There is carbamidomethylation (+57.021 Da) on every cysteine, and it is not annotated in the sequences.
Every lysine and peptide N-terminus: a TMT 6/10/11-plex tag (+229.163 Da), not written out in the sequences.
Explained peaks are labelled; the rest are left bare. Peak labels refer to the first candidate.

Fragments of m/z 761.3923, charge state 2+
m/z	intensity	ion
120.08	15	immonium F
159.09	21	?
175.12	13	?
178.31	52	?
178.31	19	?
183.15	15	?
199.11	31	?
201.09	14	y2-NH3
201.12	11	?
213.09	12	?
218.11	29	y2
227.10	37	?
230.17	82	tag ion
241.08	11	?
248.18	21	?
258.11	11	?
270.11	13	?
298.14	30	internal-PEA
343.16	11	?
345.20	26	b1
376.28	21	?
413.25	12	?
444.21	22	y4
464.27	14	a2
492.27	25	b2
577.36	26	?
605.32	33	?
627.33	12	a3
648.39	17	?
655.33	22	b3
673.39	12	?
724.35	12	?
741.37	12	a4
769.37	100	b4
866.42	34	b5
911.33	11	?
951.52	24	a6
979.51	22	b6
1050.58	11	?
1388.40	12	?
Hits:
1. DFYNPLVPEAQ: almost certain, 99%
Mods: only the fixed ones; Calculated mass: 1520.7714 Da; Precursor error: -0.9 ppm; Intensity explained: 52%; Bond coverage: 8 of 10; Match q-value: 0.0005; Protein: Claudin-3 (Cldn3, Q9Z0G9); Species: Mus musculus; Measured neutral mass: 1520.770 Da; Peptide ends: one end was not made by the enzyme

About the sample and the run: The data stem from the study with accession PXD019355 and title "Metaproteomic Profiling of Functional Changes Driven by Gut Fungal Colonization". Sample species: Mus musculus. The sample: material: jejunal tissue. Peptides were produced with trypsin as the protease. Mass spectrometer: Orbitrap Fusion Lumos. Fragmentation method: HCD.